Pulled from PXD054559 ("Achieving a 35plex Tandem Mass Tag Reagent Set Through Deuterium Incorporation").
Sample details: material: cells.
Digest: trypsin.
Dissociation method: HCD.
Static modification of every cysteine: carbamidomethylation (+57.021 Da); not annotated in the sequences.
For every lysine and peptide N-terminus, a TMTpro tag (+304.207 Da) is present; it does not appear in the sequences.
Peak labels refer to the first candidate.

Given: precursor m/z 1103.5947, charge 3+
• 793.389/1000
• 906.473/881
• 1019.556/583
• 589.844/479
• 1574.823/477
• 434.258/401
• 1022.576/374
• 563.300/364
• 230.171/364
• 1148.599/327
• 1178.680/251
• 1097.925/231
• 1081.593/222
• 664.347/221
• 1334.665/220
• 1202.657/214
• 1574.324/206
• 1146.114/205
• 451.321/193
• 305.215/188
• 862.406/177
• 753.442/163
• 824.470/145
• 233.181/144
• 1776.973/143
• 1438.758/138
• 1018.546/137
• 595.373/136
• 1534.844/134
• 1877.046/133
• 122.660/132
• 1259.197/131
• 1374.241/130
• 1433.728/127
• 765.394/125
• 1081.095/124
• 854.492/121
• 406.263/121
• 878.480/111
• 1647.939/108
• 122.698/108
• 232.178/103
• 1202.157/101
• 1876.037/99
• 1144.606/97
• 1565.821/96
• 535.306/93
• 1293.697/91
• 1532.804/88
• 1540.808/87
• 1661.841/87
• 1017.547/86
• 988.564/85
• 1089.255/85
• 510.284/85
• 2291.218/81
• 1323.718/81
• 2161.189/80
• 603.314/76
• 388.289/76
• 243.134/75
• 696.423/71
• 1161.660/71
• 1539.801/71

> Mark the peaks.
EI internal = 243.134, tag ion = 305.215, a1 = 406.263, b1 = 434.258, y1 = 451.321, a2 = 535.306, b2 = 563.300, y9^2+ = 589.844, y3 = 595.373, b3 = 664.347, y4 = 696.423, y5 = 753.442, a4 = 765.394, b4 = 793.389, y13^2+ = 824.470, y6 = 854.492, a5 = 878.480, b5 = 906.473, b6 = 1019.556, y8 = 1022.576, y18^2+ = 1081.095, y18^2+ M+1 = 1081.593, precursor-17^3+ = 1097.925, b7 = 1148.599, y9-17 = 1161.660, y9 = 1178.680, y20^2+ = 1202.157, y20^2+ M+1 = 1202.657, y10 = 1293.697, b9 = 1334.665, b10 = 1433.728, b11 = 1532.804, y12 = 1534.844, y13 = 1647.939, b12 = 1661.841, y14 = 1776.973, y15 = 1876.037, y15 M+1 = 1877.046, y18 = 2161.189

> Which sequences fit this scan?
EETEIIEGEVVEIQIDRPATGTGSK - near certain

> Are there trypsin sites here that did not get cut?
No missed sites.